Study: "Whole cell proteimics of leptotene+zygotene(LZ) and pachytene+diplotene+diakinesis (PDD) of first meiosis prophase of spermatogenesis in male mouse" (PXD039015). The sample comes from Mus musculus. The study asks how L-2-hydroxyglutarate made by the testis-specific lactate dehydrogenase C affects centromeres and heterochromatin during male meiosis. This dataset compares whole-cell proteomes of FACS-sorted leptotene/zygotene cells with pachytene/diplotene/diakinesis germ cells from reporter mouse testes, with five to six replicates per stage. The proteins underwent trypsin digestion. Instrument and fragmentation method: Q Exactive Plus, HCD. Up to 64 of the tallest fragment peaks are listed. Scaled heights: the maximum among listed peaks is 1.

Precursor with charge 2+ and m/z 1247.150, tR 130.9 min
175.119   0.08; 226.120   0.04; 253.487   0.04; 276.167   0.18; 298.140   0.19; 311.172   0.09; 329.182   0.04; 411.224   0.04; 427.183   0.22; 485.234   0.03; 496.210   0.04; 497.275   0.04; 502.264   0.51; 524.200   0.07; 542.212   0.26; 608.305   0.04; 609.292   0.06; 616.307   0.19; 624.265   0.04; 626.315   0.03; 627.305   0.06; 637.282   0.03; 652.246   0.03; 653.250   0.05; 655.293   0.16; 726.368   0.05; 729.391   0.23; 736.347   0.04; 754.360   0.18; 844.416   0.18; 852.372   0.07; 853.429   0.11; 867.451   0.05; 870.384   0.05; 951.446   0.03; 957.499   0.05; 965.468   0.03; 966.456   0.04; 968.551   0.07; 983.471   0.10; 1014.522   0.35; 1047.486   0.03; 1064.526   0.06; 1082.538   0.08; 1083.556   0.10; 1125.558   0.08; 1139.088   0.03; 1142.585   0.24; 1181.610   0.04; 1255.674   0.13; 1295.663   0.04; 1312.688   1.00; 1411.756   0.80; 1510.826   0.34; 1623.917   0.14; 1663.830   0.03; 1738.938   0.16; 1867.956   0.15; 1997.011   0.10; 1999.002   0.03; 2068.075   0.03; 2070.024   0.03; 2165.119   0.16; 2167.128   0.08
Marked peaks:
175.119	y1
276.167	y2
502.264	y4
616.307	y5
729.391	y6
844.416	y7
957.499	y8
1014.522	y9
1142.585	y10
1255.674	y11
1312.688	y12
1411.756	y13
1510.826	y14
1623.917	y15
1738.938	y16
1997.011	y18
2068.075	y19
2165.119	y20
329.182	b3
497.275	b5
626.315	b6
870.384	b8
983.471	b9
1082.538	b10
1181.610	b11
485.234	y4-NH3
1125.558	y10-NH3
1295.663	y12-NH3
311.172	b3-H2O
608.305	b6-H2O
609.292	b6-NH3
852.372	b8-H2O
965.468	b9-H2O
1064.526	b10-H2O
226.120	internal QP
298.140	internal PAE
427.183	internal PAEE
542.212	internal PAEED
655.293	internal PAEEDL
Matches:
1. LSQPAEEDLVVGLQGLDLNPETR	confident, 99%
Mods: none | Explained intensity: 82% | Bond coverage: 19 of 22 | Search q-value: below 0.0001 | Neutral mass: 2492.285 Da